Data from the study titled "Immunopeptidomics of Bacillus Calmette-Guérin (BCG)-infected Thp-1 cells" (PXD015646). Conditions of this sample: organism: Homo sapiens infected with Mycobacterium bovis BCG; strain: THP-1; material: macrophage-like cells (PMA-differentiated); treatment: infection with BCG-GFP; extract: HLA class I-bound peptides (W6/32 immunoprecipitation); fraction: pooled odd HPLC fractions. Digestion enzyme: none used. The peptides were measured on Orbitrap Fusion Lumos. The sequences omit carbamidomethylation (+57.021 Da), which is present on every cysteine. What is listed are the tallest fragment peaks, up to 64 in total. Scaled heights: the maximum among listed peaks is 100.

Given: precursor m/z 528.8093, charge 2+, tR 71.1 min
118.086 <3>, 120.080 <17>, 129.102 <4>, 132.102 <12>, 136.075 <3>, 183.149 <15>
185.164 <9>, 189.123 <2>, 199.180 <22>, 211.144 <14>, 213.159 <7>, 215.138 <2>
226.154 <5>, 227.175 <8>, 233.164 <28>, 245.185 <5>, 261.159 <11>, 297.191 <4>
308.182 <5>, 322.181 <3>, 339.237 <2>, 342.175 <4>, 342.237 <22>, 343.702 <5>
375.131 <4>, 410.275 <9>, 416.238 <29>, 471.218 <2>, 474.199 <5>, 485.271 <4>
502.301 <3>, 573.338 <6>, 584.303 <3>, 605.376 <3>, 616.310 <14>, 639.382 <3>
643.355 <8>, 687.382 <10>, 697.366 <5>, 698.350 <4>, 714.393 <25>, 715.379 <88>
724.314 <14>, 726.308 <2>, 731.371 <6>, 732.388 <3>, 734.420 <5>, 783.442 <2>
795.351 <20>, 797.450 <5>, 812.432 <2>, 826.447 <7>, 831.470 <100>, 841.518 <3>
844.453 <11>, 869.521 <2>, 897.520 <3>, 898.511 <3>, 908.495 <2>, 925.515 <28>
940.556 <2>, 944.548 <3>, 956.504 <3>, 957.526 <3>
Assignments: 132.102 y1; 227.175 y2-H2O; 245.185 y2; 342.237 y3; 375.131 internal-NEM; 474.199 internal-NEMV; 485.271 b4; 616.310 b5; 687.382 a6; 697.366 b6-H2O; 698.350 b6-NH3; 715.379 b6; 812.432 b7; 897.520 a8; 908.495 b8-NH3; 925.515 b8
Rank 1: KLNEMVPLI
Estimated confidence: high, 99%
PTMs: none | Formula: C48H85N11O13S | Share of listed intensity explained: 32% | Cleavages seen: 5 of 8 | Source protein: Thromboxane-A synthase (TBXAS1, P24557) | Location: 147-155 | Precursor neutral mass: 1055.604 Da